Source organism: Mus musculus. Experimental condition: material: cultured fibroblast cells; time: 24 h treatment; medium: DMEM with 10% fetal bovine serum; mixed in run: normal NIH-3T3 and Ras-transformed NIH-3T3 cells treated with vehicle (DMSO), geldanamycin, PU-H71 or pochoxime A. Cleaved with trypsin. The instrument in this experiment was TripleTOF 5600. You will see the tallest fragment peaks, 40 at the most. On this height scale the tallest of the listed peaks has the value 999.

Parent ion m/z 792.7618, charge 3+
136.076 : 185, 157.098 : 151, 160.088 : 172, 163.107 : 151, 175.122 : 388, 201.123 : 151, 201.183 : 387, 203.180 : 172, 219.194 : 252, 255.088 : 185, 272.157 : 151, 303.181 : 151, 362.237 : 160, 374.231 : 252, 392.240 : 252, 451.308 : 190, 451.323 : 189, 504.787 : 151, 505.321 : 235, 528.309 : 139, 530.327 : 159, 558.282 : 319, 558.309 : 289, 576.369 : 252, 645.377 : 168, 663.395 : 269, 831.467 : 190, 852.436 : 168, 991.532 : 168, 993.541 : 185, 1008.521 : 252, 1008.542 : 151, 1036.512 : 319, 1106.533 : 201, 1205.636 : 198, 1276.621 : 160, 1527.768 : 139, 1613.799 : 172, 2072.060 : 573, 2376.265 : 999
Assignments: 175.122 = y1 | 303.181 = y2 | 558.309 = y5 | 1008.542 = y8 | 1527.768 = y13 | 392.240 = b1 | 505.321 = b2 | 576.369 = b3 | 663.395 = b4 | 991.532 = y8-NH3 | 1106.533 = y9-NH3 | 1205.636 = y10-NH3 | 1276.621 = y11-NH3 | 645.377 = b4-H2O | 993.541 = b16-NH3++ | 2376.265 = prec | 136.076 = Imm-Y
Proposed peptide: [+304.2054]-SLASVSYAAVDFFRPSAQR
Confidence: near certain, 99%
Share of listed intensity explained: 47% | Protein match: ATP-dependent RNA helicase DDX50 (Ddx50, Q99MJ9) | Location: 530-548 | Stretches of unproven order: V5-S6, Y7-D11, F12-R14, P15-A17